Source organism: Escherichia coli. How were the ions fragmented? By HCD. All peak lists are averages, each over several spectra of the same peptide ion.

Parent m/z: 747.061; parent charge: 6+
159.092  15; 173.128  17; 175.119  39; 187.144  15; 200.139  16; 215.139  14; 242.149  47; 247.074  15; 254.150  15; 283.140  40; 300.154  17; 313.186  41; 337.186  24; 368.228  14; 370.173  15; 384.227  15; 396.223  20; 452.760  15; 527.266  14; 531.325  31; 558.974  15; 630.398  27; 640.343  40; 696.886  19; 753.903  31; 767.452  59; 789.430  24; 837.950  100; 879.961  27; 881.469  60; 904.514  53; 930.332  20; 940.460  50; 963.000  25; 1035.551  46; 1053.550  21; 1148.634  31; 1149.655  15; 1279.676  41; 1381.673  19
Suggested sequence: ERGLVLIEELLVKEGIMDEGESLYSPANIMLMHHVTAALR 90%
Explained intensity: 70%
Interpreted peaks:
159.092  15 <?>; 173.128  17 <?>; 175.119  39 <y1>; 187.144  15 <?>; 200.139  16 <?>; 215.139  14 <?>; 242.149  47 <?>; 247.074  15 <int MD>; 254.150  15 <?>; 283.140  40 <int PAN>; 300.154  17 <int EGI>; 313.186  41 <?>; 337.186  24 <?>; 368.228  14 <?>; 370.173  15 <int SPAN>; 384.227  15 <y7^2>; 396.223  20 <int PANI>; 452.760  15 <y8^2>; 527.266  14 <int PANIM>; 531.325  31 <y5>; 558.974  15 <y15^3>; 630.398  27 <y6>; 640.343  40 <y11^2>; 696.886  19 <y12^2>; 753.903  31 <y13^2>; 767.452  59 <y7>; 789.430  24 <y14^2>; 837.950  100 <y15^2>; 879.961  27 <?>; 881.469  60 <y16^2>; 904.514  53 <y8>; 930.332  20 <?>; 940.460  50 <?>; 963.000  25 <y17^2>; 1035.551  46 <y9>; 1053.550  21 <?>; 1148.634  31 <y10>; 1149.655  15 <y10 isotope>; 1279.676  41 <y11>; 1381.673  19 <?>